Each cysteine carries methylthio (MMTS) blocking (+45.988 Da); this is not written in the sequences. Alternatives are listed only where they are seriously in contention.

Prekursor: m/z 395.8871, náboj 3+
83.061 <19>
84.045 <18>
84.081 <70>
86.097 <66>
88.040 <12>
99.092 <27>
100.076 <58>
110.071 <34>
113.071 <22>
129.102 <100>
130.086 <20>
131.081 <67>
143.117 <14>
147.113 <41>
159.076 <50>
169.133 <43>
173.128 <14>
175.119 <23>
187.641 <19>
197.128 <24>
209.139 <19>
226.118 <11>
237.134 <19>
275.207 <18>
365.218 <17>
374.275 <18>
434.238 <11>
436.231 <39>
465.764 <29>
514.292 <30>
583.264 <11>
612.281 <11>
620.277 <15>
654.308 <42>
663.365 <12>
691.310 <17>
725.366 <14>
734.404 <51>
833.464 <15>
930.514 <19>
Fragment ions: 147.11 y1 +K, 275.21 y2 +K, 374.28 y3 +V, 187.64 y3²⁺, 663.37 y6 +SSD, 734.40 y7 +A, 833.46 y8 +V, 930.51 y9 +P, 465.76 y9²⁺, 514.29 y10²⁺ +P, 159.08 b2 +AS, 129.10 y1-H2O, 130.09 y1-NH3, 434.24 b5-H2O, 131.08 a2, 365.22 internal PPVA, 84.08 immonium K-NH3, 88.04 immonium D
Likeliest peptide: ASPPVASSDVKK
ID confidence: confident, 99%
PTMs: none
Elemental formula: C51H88N14O18
Monoisotopic mass: 1184.6401 Da
Explained intensity: 52%
Bond coverage: 8 of 11
Protein match: Endoplasmic reticulum transmembrane protein 3 (YET3, Q07451)
Protein positions: 139-150
Species: Saccharomyces cerevisiae
Residues whose order the peaks leave open: A1-S2, S7-D9

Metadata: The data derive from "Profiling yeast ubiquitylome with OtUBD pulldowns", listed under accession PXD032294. Origin (species): Saccharomyces cerevisiae. Experimental condition: material: whole cell lysate, affinity pulldown eluate; medium: YPD; time: mid-exponential phase. The proteins were cleaved with trypsin. The data come from Q Exactive.